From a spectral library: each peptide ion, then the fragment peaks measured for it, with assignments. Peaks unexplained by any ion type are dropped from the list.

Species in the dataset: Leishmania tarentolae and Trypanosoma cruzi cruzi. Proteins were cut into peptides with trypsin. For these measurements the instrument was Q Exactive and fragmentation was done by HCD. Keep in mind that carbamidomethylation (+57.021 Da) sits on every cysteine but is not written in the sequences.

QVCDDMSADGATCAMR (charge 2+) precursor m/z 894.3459
133.043(43.3) (C(cam) immonium);175.119(33.8) (y1);211.107(7.5) (b2-NH3);219.080(5.9) (int MS);228.134(4.3) (b2);248.072(2.2) (int CD-CO);276.064(18.2) (int CD);306.159(13.3) (y2)
371.138(75.2) (b3-NH3);377.196(17.7) (y3);391.091(91.0) (int CDD);486.166(22.6) (b4-NH3);520.199(2.8) (y4-NH3);537.227(22.5) (y4);601.192(100.0) (b5-NH3);638.276(34.4) (y5)
709.313(10.2) (y6);732.236(7.6) (b6-NH3);766.334(61.8) (y7);819.263(6.9) (b7-NH3);881.360(54.7) (y8);934.393(3.8) (y9-H2O);952.395(46.3) (y9);1039.428(72.7) (y10)
1170.471(13.7) (y11);1285.501(6.2) (y12);1400.532(3.5) (y13)
Posterior probability: 0.99

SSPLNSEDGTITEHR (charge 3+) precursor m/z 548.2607
147.076(52.1) (a2);157.061(3.6) (b2-H2O);158.092(2.8) (y1-NH3);174.087(3.9) (int NS-CO);175.071(29.4) (b2);175.119(36.4) (y1);183.149(67.0) (int PL-CO);185.092(3.1) (int SP)
187.144(5.2) (int TI-CO);189.087(3.6) (int SE-CO);202.082(10.5) (int NS);211.144(25.1) (int PL);215.139(2.6) (int TI);217.082(4.1) (int SE);228.133(3.3) (int LN);254.113(7.2) (b3-H2O)
271.638(4.8) (y4++);272.124(2.8) (b3);312.178(42.3) (y2);325.187(19.6) (int PLN);331.125(3.6) (int NSE);441.221(30.3) (y3);446.151(3.3) (int NSED);490.243(2.3) (y13+++)
524.255(3.7) (y4-H2O);525.245(3.7) (y4-NH3);541.263(5.2) (int PLNSE);542.268(100.0) (y4);563.761(2.4) (y10-H2O++);629.790(6.2) (y11++);655.353(34.7) (y5);656.285(4.9) (int PLNSED)
686.327(2.3) (y12++);756.402(7.6) (y6);813.422(24.9) (y7);910.442(3.5) (y8-H2O);928.449(23.2) (y8);1057.484(10.0) (y9);1144.523(10.7) (y10);1241.546(2.4) (y11-NH3)
1258.557(11.5) (y11)
Posterior probability: 0.99

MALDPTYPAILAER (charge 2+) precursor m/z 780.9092
136.076(6.7) (Y immonium);157.134(4.3) (int AL-CO);171.112(4.9) (int PT-CO);175.090(43.3) (a2);175.119(9.1) (y1);181.097(10.0) (int PT-H2O);185.129(5.1) (int AL);199.108(11.8) (int PT)
201.123(1.4) (int LD-CO);203.085(80.9) (b2);229.119(4.0) (int LD);282.181(2.0) (int PAI);296.124(6.2) (int DPT-H2O);300.156(15.4) (int ALD);304.162(1.5) (y2);314.135(3.3) (int DPT)
316.169(15.7) (b3);344.160(9.2) (int PTY-H2O);362.171(6.0) (int PTY);375.198(5.0) (y3);385.232(1.6) (y7++);395.266(1.9) (int PAIL);431.195(20.6) (b4);466.767(1.1) (y8++)
477.198(1.1) (int DPTY);488.286(6.0) (y4);565.816(2.8) (y10++);601.371(4.2) (y5);629.291(1.0) (b6);672.405(2.3) (y6);752.432(1.8) (y7-NH3);769.457(77.8) (y7)
792.365(2.3) (b7);932.520(17.9) (y8);1033.564(11.6) (y9);1112.612(3.1) (y10-H2O);1130.621(100.0) (y10);1227.645(1.3) (y11-H2O);1245.645(17.5) (y11);1358.729(3.0) (y12)
Posterior probability: 0.99